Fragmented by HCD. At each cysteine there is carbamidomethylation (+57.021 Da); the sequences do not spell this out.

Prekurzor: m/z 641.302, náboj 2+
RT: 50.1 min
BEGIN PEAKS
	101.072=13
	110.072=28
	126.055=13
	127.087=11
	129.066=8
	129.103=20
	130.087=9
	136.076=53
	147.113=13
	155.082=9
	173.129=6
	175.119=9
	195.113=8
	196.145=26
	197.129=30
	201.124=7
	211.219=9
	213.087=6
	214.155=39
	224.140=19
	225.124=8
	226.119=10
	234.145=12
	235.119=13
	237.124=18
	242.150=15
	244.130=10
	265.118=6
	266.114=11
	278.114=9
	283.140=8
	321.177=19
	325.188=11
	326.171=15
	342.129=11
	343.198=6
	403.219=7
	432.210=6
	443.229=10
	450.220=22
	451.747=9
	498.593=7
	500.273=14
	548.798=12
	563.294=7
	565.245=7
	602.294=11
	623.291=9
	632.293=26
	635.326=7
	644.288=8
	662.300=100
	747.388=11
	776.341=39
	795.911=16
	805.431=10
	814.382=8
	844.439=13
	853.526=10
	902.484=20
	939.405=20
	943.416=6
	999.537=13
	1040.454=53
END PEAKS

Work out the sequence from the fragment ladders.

Precursor m/z 641.302, charge 2+, neutral mass 1280.589 Da.

y ladder (C-terminus first), start = water + proton (19.018):
y1 147.113: +128.095 = K
y2 234.145: +87.032 = S
y3 321.177: +87.032 = S
y4 450.220: +129.043 = E
y5 565.245: +115.025 = D
y6 662.300: +97.055 = P
y7 776.341: +114.041 = N
y8 939.405: +163.064 = Y
y9 1040.454: +101.049 = T
Delta (MH+ - last y): 241.14 = possibly L/I + Q (order not shown)

The b-ion series, read from the N-terminus, with a start of 1.007 (one proton):
b2 242.150: +241.143 = possibly L/I + Q (order not shown)
b3 343.198: +101.048 = T

Partial sequence: [241.143]TYNPDESSK.

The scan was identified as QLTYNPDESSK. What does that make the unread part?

QL accounts for the 241.143 gap (calc. 241.143).
Total: 1280.588 Da calculated, 1280.589 Da from the precursor.

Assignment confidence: 99%
Fragment annotation:
- 662.300: y6
- 136.076: imm. Y
- 1040.454: y9
- 214.155: a2
- 776.341: y7
- 632.293: p-H2O(2+)
- 450.220: y4
- 129.103: y1-H2O
- 939.405: y8
- 321.177: y3
- 224.140: b2-H2O
- 237.124: internal-TY-CO
- 242.150: b2
- 326.171: b3-NH3
- 147.113: y1
- 101.072: a1
- 234.145: y2
- 325.188: b3-H2O
- 342.129: internal-PDE
- 602.294: b5-H2O
- 278.114: internal-YN
- 130.087: y1-NH3
- 225.124: b2-NH3
- 644.288: y6-H2O
- 565.245: y5
- 943.416: b8-H2O
- 265.118: internal-TY
- 432.210: y4-H2O
- 213.087: internal-PD
- 343.198: b3